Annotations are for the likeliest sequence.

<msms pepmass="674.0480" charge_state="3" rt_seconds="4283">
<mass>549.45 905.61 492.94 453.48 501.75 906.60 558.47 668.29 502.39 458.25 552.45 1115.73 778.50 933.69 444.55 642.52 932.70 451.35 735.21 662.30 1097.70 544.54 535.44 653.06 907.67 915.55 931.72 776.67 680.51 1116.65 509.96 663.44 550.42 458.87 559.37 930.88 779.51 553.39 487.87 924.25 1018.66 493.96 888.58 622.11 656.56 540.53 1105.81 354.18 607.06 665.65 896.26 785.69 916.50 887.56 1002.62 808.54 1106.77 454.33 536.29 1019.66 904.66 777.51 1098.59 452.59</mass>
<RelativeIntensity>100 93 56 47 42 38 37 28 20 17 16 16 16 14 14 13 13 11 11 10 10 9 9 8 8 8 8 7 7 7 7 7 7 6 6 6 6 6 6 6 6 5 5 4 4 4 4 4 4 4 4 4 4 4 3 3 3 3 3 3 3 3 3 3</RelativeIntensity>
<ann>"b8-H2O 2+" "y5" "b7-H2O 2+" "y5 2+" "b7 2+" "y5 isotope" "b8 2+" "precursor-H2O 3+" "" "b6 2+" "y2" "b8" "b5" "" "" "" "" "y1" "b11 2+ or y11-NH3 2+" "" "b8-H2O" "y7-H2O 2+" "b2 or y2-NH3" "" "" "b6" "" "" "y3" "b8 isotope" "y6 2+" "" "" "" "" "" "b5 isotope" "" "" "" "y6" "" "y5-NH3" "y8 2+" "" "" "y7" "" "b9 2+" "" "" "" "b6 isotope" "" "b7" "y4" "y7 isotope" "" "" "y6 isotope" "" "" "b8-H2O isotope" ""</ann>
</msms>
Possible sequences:
#1 [+304.2071]-TETAAHSLPQQTK[+304.2071] [0.99]
Mods: a TMTpro tag on the N-terminus and a TMTpro tag on K13 | Chemical formula: C75[13C]14H148N20[15N]4O28 | Calculated mass: 2019.1246 Da | Mass error: -1.2 ppm | Cleavages seen: 8 of 12 | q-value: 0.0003 | From protein: Centrosomal protein of 55 kDa (CEP55, Q53EZ4) | Measured neutral mass: 2019.122 Da | Residues the ladder does not order: T1-A5

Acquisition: The sample was taken from Homo sapiens. Sample conditions: strain: HEK293A; material: cells; extract: streptavidin pulldown of biotinylated proteins; multiplexed conditions: Galphaq(Q209L)-TurboID, Galphaq(wild type)-TurboID, TurboID-CaaX control. Proteins were cut into peptides with trypsin. The measurements used Orbitrap Fusion as the mass spectrometer and CID for fragmentation. Fragment masses are of low resolution, good to about 0.5 m/z.